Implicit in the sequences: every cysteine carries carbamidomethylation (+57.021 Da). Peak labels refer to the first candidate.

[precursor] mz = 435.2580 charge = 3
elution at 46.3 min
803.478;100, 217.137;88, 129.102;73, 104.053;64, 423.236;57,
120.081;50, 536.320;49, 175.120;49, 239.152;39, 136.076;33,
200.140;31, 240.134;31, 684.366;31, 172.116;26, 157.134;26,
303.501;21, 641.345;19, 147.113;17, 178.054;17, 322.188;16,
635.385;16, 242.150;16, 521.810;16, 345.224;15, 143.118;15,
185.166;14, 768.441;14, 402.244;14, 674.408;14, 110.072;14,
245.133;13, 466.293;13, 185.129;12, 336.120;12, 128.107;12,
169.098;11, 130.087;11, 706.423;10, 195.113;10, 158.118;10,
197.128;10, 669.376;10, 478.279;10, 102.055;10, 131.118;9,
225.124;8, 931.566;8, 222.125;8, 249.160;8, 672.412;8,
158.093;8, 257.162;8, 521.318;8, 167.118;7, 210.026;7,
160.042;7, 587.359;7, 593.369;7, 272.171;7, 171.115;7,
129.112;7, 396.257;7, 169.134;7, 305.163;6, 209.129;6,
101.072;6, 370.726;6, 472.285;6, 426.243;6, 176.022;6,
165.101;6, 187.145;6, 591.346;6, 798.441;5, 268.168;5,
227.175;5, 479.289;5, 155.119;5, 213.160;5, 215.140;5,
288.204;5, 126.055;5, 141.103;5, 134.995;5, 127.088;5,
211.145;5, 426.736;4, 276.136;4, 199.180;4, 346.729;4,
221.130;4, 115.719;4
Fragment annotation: 175.120 is y1 | 322.188 is y2 | 423.236 is y3 | 536.320 is y4 | 635.385 is y5 | 706.423 is y6 | 803.478 is y7 | 402.244 is y7^2 | 931.566 is y8 | 466.293 is y8^2 | 245.133 is b2 | 669.376 is b6 | 768.441 is b7 | 158.093 is y1-17 | 305.163 is y2-17 | 521.318 is y9-18^2 | 521.810 is y9-17^2 | 217.137 is a2 | 141.103 is int. PA-28 | 143.118 is int. AV-28 | 169.098 is int. PA | 171.115 is int. AV | 185.166 is int. VL-28 | 187.145 is int. LT-28 | 197.128 is int. LT-18 | 213.160 is int. VL | 215.140 is int. LT | 242.150 is int. LQ | 257.162 is int. QK | 268.168 is int. PAV | 101.072 is imm(Q) | 104.053 is imm(M) | 120.081 is imm(F) | 129.112 is imm(R)
Call: MLQKPAVLTFR - 99%
Mods: none
Chemical formula: C60H102N16O14S
Error: +3.0 ppm
Intensity explained: 51%
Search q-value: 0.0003
Precursor neutral mass: 1302.752 Da
Residues the ladder does not order: M1-L2

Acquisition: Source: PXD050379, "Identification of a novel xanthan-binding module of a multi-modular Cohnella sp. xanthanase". Source species: Cohnella sp. Conditions of this sample: strain: 56 VKM B-36720; genome: JAZDQE000000000; material: culture supernatant (secretome); extract: in-gel tryptic digest. The proteins had been digested by trypsin. Acquisition: HCD on Q Exactive HF.